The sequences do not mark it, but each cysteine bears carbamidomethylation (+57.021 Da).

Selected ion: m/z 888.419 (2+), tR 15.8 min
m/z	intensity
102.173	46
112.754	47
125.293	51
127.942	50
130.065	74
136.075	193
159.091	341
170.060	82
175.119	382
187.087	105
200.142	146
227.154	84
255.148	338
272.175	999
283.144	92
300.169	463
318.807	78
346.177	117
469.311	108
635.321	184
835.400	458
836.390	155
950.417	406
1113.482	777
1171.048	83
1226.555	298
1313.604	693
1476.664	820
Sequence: WLYSLYDAETLMDR, 99%
Modified residues: none; Calculated mass: 1774.8236 Da; Explained intensity: 80%; Observed mass: 1774.823 Da
Fragment ions: 136.075 is imm(Y), 159.091 is imm(W), 175.119 is y1+, 272.175 is a2+, 300.169 is b2+, 346.177 is int. TLM, 635.321 is y5+, 835.400 is y7+, 950.417 is y8+, 1113.482 is y9+, 1226.555 is y10+, 1313.604 is y11+, 1476.664 is y12+

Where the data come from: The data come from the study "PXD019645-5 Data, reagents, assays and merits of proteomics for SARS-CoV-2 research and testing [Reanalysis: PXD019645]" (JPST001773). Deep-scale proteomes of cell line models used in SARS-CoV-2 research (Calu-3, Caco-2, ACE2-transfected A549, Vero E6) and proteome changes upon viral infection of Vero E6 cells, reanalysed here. Digestion enzyme: trypsin. Data acquired on Orbitrap Fusion Lumos.